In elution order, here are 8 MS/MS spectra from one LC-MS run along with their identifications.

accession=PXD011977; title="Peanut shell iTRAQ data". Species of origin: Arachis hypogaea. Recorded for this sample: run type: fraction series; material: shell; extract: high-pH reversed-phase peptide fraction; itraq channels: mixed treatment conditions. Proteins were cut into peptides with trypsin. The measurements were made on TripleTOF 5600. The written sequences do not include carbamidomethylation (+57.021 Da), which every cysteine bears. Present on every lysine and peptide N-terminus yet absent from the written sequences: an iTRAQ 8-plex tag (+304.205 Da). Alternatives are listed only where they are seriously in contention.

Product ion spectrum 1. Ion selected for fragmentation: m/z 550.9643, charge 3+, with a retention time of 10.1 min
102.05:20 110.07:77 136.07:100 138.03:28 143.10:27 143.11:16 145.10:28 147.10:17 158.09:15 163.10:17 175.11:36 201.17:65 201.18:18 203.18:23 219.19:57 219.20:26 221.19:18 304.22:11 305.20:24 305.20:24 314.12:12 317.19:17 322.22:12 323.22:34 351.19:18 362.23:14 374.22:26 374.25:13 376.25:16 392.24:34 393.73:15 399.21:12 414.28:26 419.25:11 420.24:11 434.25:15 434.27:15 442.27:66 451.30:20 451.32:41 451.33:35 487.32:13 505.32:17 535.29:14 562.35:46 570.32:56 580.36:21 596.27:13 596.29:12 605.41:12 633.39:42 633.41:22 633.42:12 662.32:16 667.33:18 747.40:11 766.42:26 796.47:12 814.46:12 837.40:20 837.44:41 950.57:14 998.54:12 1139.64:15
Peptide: HQMIAVANSGYR 90%
Calculated monoisotopic mass: 1649.8615 Da | Mass error: +5.8 ppm
Explained peaks: 351.19 b3^2+ | 414.28 a1 | 434.25 b5-H2O^2+ | 442.27 b1 | 570.32 b2 | 596.27 y5 | 596.29 y11-H2O^2+ | 667.33 y6 | 814.46 b4

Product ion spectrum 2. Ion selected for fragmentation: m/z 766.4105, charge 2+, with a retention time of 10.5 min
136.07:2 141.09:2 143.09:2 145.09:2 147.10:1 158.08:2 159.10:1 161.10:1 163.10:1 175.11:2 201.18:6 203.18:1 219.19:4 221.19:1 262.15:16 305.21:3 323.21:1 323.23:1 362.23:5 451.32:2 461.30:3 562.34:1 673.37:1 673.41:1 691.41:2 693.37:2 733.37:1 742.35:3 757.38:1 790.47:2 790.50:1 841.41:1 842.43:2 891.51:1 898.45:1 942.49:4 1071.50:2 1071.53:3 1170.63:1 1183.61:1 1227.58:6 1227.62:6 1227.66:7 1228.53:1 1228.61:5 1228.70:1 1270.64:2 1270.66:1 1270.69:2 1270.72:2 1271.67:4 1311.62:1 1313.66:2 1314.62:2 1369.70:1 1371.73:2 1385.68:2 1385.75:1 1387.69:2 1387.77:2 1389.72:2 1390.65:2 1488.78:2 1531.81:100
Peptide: GVETVTTYDSR 90%
Calculated monoisotopic mass: 1530.7833 Da | Mass error: +15.1 ppm | Source protein: Acyl-coenzyme A oxidase (Ahy_A03g015158, A0A445DZS7) | Position in protein: 202-212 | Species: Arachis hypogaea
Explained peaks: 262.15 y2 | 362.23 b1 | 461.30 b2 | 562.34 a3 | 673.37 b4-H2O | 757.38 p-H2O^2+ | 790.47 b5 | 841.41 y7 | 891.51 b6 | 1071.50 y9 | 1270.64 b9

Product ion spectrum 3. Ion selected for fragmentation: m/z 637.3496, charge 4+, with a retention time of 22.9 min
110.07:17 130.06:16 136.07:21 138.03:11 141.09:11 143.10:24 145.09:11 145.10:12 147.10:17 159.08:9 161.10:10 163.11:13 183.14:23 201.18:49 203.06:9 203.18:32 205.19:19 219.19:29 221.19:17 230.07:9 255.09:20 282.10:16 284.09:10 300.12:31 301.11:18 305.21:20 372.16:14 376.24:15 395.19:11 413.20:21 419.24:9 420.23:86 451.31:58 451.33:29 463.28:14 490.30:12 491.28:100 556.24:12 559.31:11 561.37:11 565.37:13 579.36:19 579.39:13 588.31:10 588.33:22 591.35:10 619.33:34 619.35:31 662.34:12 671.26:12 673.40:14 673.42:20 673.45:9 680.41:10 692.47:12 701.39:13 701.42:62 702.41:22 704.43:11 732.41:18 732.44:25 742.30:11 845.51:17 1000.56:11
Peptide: DAPLPSDAANDAPLSDIQK 90%
Calculated monoisotopic mass: 2545.3485 Da | Mass error: +8.1 ppm
Explained peaks: 301.11 int. AND | 413.20 int. LPSD | 420.23 b1 | 451.33 y1 | 463.28 a2 | 491.28 b2 | 556.24 int. PSDAAN | 561.37 y2-H2O | 579.39 y2 | 588.33 b3 | 673.42 a4 | 692.47 y3 | 701.42 b4

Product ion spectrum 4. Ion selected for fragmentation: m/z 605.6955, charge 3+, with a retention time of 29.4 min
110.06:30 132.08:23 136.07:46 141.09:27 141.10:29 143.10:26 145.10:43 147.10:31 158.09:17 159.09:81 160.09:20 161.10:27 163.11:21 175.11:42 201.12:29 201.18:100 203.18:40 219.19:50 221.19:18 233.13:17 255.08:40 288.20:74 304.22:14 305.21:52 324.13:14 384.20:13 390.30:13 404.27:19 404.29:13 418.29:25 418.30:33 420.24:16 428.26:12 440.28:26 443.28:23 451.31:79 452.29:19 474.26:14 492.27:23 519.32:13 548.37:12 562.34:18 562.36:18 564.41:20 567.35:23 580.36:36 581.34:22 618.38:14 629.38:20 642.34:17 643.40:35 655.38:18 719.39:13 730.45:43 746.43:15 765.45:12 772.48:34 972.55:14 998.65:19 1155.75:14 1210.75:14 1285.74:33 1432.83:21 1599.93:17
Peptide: ITPNQNIILTDIR 90%
Calculated monoisotopic mass: 1814.0569 Da | Mass error: +4.3 ppm | Source protein: Sulfite reductase [ferredoxin], chloroplastic (Ahy_B03g067018, A0A445A5G2) | Position in protein: 454-466 | Species: Arachis hypogaea
Explained peaks: 288.20 y2 | 305.21 whole tag | 390.30 a1 | 418.30 b1 | 730.45 b4 | 972.55 b6

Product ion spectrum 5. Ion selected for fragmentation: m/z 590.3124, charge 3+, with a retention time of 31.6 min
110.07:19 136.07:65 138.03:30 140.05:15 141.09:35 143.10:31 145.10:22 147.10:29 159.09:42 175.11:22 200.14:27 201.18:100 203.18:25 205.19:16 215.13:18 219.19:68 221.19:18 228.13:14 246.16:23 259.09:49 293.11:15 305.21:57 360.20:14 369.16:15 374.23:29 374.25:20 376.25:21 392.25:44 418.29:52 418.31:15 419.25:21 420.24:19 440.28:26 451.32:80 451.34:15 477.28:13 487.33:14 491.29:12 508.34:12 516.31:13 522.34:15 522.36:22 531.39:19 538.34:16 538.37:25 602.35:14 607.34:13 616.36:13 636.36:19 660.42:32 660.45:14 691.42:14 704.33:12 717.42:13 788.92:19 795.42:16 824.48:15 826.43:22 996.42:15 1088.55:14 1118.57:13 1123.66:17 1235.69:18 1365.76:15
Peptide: LIEIYEDNDNAR 90%
Calculated monoisotopic mass: 1767.8946 Da | Mass error: +11.7 ppm
Explained peaks: 246.16 y2 | 305.21 whole tag | 360.20 y3 | 418.29 b1 | 531.39 b2 | 660.42 b3

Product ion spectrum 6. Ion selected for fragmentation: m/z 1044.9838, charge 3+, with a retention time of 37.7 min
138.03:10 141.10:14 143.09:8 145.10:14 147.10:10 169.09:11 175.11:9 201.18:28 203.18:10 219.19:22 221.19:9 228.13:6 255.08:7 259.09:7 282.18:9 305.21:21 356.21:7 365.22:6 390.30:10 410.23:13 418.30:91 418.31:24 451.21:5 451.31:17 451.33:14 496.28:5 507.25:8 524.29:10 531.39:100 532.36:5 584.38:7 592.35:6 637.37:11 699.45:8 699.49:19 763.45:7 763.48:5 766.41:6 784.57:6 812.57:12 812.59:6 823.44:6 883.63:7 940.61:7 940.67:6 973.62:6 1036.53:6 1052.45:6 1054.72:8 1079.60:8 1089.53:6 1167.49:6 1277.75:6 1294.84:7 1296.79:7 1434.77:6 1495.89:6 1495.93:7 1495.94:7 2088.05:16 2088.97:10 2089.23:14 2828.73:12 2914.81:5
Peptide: LIPAIQNIEIVEGSGGPGTVKK 90%
Calculated monoisotopic mass: 3131.8686 Da | Mass error: +19.4 ppm | Source protein: Bet v I/Major latex protein domain-containing protein (Ahy_B04g070188, A0A444ZFF7) | Position in protein: 34-55 | Species: Arachis hypogaea
Explained peaks: 390.30 a1 | 418.30 b1 | 451.31 y1 | 524.29 int. PAIQN | 531.39 b2 | 637.37 int. PAIQNI | 699.49 b4 | 784.57 a5 | 812.57 b5 | 883.63 y2 | 940.61 b6 | 1294.84 y7 | 1296.79 b9 | 1495.89 y10

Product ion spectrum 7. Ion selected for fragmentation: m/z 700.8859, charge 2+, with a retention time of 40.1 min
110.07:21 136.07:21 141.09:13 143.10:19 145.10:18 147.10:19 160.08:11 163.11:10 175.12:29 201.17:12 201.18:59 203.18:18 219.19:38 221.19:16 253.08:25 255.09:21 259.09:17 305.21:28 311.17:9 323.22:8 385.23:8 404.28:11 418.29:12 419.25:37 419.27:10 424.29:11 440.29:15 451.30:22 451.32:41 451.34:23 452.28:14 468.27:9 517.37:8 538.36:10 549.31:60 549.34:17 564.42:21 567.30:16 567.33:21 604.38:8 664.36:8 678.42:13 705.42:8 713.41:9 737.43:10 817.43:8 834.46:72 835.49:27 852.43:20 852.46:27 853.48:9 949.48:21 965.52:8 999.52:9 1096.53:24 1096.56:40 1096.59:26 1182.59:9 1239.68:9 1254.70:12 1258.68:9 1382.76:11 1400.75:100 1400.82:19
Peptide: FDGLDFLNR 99%
Calculated monoisotopic mass: 1399.7403 Da | Mass error: +12.1 ppm | Source protein: Uncharacterized protein (Ahy_A10g051179, A0A445BBU7) | Position in protein: 109-117 | Species: Arachis hypogaea
Explained peaks: 175.12 y1 | 424.29 a1 | 452.28 b1 | 549.31 y4 | 567.30 b2 | 737.43 b4 | 817.43 y7-NH3 | 834.46 y7 | 852.43 b5 | 949.48 y8 | 999.52 b6 | 1400.75 p

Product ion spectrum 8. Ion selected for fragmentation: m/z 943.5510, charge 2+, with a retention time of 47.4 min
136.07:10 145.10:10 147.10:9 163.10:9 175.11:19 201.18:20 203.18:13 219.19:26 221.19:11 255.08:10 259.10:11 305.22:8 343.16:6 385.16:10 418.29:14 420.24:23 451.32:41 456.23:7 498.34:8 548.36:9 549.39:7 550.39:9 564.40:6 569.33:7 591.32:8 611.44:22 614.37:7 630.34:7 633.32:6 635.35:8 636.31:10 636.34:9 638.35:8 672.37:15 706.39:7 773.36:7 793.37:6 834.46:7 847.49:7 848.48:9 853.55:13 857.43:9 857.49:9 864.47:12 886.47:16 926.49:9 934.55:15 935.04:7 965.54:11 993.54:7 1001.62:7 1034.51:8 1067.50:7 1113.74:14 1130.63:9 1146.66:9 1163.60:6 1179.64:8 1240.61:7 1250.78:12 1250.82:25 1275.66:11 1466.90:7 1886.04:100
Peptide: DTDHLFLELPLLR 90%
Calculated monoisotopic mass: 1885.0616 Da | Mass error: +13.7 ppm
Explained peaks: 420.24 b1 | 498.34 y4 | 636.31 b3 | 773.36 b4 | 847.49 b12-H2O^2+ | 853.55 y7 | 886.47 b5 | 935.04 p-NH3^2+ | 1250.78 y10 | 1275.66 b8